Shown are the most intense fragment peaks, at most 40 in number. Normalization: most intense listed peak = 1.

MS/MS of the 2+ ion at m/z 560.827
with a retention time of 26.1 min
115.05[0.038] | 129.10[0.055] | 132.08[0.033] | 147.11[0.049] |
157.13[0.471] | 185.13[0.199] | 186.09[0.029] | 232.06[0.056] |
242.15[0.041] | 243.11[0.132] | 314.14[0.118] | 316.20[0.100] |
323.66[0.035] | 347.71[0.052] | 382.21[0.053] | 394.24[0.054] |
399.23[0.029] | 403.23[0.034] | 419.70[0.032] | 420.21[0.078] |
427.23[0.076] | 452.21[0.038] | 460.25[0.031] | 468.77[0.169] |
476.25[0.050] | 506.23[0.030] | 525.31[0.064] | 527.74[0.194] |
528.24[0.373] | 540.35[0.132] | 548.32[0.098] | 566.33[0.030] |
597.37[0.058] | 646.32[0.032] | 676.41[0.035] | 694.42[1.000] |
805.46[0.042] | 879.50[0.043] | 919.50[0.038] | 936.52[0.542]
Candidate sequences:
* AIGGQPGPPAKK [99%]
Mods: none | Chemical formula: C50H85N15O14 | Intensity explained: 73% | Bonds covered: 7 of 11 | Taxon: Homo sapiens | Order taken from the database: G4-Q5, P8-K11
Annotated peaks: y7 at 694.42, y10 at 936.52, a2 at 157.13, b2 at 185.13, y10 2+ at 468.77, y5 at 540.35, internal GGQ at 243.11, internal PGPPAK at 548.32, b5 at 427.23, y11 2+ at 525.31, y6 at 597.37, y1-H2O at 129.10, internal PPAK at 394.24, y7 2+ at 347.71, y1 at 147.11, y9 at 879.50, y8-NH3 at 805.46, b3 at 242.15, internal GG at 115.05, y10-NH3 at 919.50, y8-NH3 2+ at 403.23, y10-NH3 2+ at 460.25, a5 at 399.23, internal GQ at 186.09

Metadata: Taxonomy: Homo sapiens. Precursor fragmentation: HCD.